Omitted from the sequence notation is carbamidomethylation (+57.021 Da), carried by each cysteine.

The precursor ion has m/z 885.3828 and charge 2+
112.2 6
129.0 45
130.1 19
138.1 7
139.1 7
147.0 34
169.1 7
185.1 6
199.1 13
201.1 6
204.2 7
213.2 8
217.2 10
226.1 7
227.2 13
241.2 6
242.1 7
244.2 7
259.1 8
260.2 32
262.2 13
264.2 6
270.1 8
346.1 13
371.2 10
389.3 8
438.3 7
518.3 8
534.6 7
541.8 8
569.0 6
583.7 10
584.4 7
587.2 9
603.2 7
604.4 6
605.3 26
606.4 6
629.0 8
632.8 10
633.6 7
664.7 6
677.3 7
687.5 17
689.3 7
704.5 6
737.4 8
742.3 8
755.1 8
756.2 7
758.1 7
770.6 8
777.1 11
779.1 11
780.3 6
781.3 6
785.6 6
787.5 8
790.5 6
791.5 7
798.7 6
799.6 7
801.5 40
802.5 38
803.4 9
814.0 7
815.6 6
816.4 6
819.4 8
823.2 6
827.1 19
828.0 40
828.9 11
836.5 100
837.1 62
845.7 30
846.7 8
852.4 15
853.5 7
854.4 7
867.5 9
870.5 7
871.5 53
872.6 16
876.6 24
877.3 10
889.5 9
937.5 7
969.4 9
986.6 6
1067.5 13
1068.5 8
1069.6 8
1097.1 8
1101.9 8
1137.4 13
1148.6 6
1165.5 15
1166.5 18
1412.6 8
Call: DTAENRDS[+79.9663]PVSEEIK
Est. probability: 0.99
Elemental formula: C68H113N20O33P | Theoretical neutral mass: 1768.7517 Da | Mass error: -0.3 ppm | Protein match: Lysosomal cholesterol signaling protein (GPR155, Q7Z3F1) | Position in protein: 734-748 | Organism: Homo sapiens | Order not shown by the fragments: A3-S8, E13-I14
Peaks accounted for:
129.0,y1-H2O
147.0,y1
199.1,b2-H2O
217.2,b2
242.1,y2-H2O
260.2,y2 or a3
270.1,b3-H2O
371.2,y3-H2O
389.3,y3
518.3,y4
587.2,y5-H2O
605.3,y5
606.4,y5 M+1
687.5,b6 or y6-NH3
704.5,y6
779.1,y14-H3PO4²⁺
801.5,y7
828.0,y14²⁺
836.5,precursor-H3PO4²⁺
870.5,y8-H3PO4
871.5,b8-H3PO4
872.6,b8-H3PO4 M+1
876.6,precursor-H2O²⁺
969.4,b8
1067.5,b10-H3PO4
1068.5,b10-H3PO4 M+1
1137.4,a10
1148.6,b10-NH3
1165.5,b10
1412.6,b13-H3PO4

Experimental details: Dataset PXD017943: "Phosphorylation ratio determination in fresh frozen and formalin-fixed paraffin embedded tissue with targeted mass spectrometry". This sample is of Homo sapiens origin. The sample: material: fresh frozen brain tissue; clinical group: normal brain. MS used: Orbitrap Fusion Lumos. Fragment tolerance: 0.5 m/z.